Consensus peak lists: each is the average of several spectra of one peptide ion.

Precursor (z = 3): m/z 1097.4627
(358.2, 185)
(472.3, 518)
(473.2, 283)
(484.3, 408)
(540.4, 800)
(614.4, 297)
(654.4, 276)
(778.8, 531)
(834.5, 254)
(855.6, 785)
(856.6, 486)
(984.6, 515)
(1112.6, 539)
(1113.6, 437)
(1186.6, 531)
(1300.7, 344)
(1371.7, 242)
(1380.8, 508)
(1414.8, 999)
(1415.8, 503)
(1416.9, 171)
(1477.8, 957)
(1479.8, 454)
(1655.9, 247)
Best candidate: DVYVEDAQHEINEM[Oxidation]DDEEQ[Deamidated]EMAIEHVR, probability 35% / DVYVEDAQHEIN[Deamidated]EM[Oxidation]DDEEQEMAIEHVR, probability 15% / DVYVEDAQ[Deamidated]HEINEM[Oxidation]DDEEQEMAIEHVR, probability 10% / another sequence or form, probability 40%
Ion assignments (best match): 540.4 y4, 855.6 y7, 1186.6 b10, 984.6 y8, 856.6 y7 isotope, 1113.6 y9, 1371.7 y11

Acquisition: Origin (species): Zea mays. Precursor fragmentation: HCD. Expect fragment mass errors of up to 0.5 m/z.